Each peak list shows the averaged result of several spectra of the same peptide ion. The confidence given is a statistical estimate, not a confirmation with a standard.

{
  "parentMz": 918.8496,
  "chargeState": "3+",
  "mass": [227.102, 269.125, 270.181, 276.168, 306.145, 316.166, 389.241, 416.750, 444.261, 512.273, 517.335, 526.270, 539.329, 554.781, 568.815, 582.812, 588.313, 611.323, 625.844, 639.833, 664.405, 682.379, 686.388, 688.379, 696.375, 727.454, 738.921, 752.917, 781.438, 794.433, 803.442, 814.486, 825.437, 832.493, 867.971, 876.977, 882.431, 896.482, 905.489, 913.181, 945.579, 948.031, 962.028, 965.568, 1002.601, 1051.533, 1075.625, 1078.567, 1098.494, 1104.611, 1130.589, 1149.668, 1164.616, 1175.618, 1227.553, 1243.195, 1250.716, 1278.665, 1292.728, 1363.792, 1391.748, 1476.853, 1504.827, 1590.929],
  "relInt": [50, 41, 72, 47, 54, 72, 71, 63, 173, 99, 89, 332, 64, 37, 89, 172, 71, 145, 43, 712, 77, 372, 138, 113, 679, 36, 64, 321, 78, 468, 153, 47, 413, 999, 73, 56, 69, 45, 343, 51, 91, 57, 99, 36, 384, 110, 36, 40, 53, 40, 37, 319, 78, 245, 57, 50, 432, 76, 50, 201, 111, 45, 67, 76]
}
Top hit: AVVFDRHPEIGGLLTFGIPAFKLEK - confident, 99%
Molecular formula: C131H204N32O33
Protein match: Glutamate synthase [NADPH] small chain (gltD, P09832)
Labelled peaks: 227.102 [internal PE] | 270.181 [b3] | 276.168 [internal FK] | 306.145 [internal TFG] | 316.166 [internal PAF] | 389.241 [y3] | 416.750 [y7++] | 444.261 [internal PAFK] | 517.335 [y4] | 526.270 [b9++] | 582.812 [b10++] | 611.323 [b11++] | 639.833 [b12++] | 664.405 [y5] | 686.388 [internal PAFKLE] | 688.379 [b6] | 696.375 [b13++] | 752.917 [b14++] | 794.433 [b15-H2O++] | 803.442 [b15++] | 814.486 [y7-H2O] | 825.437 [b7] | 832.493 [y7] | 867.971 [b16-H2O++] | 876.977 [b16++] | 896.482 [b17-H2O++] | 905.489 [b17++] | 913.181 [precursor-NH3+++] | 945.579 [y8] | 962.028 [b18++] | 1002.601 [y9] | 1051.533 [b9] | 1149.668 [y10] | 1164.616 [b10] | 1243.195 [y22++] | 1250.716 [y11] | 1278.665 [b12] | 1292.728 [y23++] | 1363.792 [y12] | 1391.748 [b13] | 1476.853 [a14] | 1504.827 [b14] | 1590.929 [y15]

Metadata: The sample originates from Escherichia coli. Tandem mass spectra were obtained by HCD.